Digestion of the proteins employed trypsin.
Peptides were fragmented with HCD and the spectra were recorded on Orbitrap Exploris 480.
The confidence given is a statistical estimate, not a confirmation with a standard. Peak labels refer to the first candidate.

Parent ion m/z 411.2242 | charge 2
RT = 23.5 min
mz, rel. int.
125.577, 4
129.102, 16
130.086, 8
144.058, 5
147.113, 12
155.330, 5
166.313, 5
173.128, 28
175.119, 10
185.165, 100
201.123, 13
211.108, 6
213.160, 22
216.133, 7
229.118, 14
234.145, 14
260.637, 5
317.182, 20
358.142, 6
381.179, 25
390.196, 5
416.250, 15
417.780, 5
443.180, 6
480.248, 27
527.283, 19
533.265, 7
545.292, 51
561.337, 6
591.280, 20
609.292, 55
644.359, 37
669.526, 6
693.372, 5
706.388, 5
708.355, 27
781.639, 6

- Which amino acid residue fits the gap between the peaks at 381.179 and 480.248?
  It works out to 99.069, which fits valine (V) (residue mass 99.068).

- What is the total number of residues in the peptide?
  7 amino acid residues.

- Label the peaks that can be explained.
  y1 147.113 | y2 234.145 | y3 381.179 | y4 480.248 | y5 609.292 | y6 708.355 | b2 213.160 | y1-H2O 129.102 | y1-NH3 130.086 | y2-H2O 216.133 | y3-CH4SO 317.182 | y4-CH4SO 416.250 | y5-CH4SO 545.292 | y5-H2O 591.280 | y6-CH4SO 644.359 | a2 185.165 | internal-VE-CO 201.123 | internal-VE-H2O 211.108 | internal-VE 229.118

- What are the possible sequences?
  IVEVM[Oxidation]SK (firm, 99%)